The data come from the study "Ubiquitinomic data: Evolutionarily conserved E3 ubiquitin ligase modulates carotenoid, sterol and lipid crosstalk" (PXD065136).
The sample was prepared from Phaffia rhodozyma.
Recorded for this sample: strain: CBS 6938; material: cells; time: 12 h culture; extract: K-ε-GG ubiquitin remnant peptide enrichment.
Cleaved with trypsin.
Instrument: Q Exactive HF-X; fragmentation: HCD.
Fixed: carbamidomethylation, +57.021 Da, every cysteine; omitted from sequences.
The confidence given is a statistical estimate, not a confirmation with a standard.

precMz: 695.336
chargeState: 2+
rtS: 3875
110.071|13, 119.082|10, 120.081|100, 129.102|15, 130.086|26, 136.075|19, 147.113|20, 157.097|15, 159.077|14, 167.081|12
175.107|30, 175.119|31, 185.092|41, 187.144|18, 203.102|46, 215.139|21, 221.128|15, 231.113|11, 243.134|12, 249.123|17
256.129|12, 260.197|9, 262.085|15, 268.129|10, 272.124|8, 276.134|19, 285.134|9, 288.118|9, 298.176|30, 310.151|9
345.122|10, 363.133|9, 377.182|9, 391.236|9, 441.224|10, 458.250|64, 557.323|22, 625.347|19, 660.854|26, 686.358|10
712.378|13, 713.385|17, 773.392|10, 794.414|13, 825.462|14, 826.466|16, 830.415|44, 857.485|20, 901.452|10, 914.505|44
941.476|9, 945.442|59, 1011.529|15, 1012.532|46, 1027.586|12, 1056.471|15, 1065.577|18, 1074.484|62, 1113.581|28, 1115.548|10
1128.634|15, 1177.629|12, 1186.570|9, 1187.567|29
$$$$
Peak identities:
m/z 175.119: y1 +R
m/z 458.250: y3 +PW
m/z 557.323: y4 +V
m/z 686.358: y5 +E
m/z 773.392: y6 +S
m/z 830.415: y7 +G
m/z 945.442: y8 +D
m/z 1074.484: y9 +E
m/z 1187.567: y10 +I
m/z 203.102: b2 +TT
m/z 441.224: y3-NH3
m/z 1056.471: y9-H2O
m/z 185.092: b2-H2O
m/z 298.176: b3-H2O
m/z 175.107: a2
Interpretation: TTIEDGSEVPWR
P(correct): 0.99
Not ruled out: -
Chemical formula: C60H92N16O22
Theoretical neutral mass: 1388.6572 Da
Bonds covered: 9 of 11
Source protein: Vacuolar protein sorting-associated protein (A0A0F7SW52)
Taxon: Phaffia rhodozyma
Neutral mass: 1388.657 Da
Order not shown by the fragments: P10-W11